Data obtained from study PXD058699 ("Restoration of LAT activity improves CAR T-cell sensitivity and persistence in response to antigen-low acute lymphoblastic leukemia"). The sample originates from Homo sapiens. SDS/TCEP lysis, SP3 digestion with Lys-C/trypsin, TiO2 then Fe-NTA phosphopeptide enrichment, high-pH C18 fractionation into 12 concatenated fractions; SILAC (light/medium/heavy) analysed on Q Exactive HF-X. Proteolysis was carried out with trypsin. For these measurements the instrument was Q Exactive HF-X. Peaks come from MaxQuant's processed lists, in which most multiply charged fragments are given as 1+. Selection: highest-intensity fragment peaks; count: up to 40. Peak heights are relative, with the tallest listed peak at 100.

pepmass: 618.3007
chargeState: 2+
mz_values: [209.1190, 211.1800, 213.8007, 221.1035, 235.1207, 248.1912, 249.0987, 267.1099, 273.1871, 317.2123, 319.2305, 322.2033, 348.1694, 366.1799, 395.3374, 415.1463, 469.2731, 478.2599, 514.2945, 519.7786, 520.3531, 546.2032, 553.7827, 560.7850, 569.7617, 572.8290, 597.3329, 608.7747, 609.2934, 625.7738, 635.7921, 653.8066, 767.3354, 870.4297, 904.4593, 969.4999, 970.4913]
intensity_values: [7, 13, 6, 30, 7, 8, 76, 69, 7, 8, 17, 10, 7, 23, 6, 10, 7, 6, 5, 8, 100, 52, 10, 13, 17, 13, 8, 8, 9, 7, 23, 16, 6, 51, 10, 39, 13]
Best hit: EHVGTDQFGNK(+4.03)
Reliability: 99%
Error: -0.9 ppm; Intensity explained: 43%; Bonds covered: 6 of 10; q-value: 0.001; Protein match: NADH dehydrogenase [ubiquinone] 1 alpha subcomplex assembly factor 2 (NDUFAF2, Q8N183); Residues: 21-31; Taxon: Homo sapiens
Explained peaks:
249.0987	b2-H2O
267.1099	b2
322.2033	y3
348.1694	b3-H2O
366.1799	b3
469.2731	y4
553.7827	y10(2+)
597.3329	y5
609.2934	parent-H2O(2+)
767.3354	b7
870.4297	y8
969.4999	y9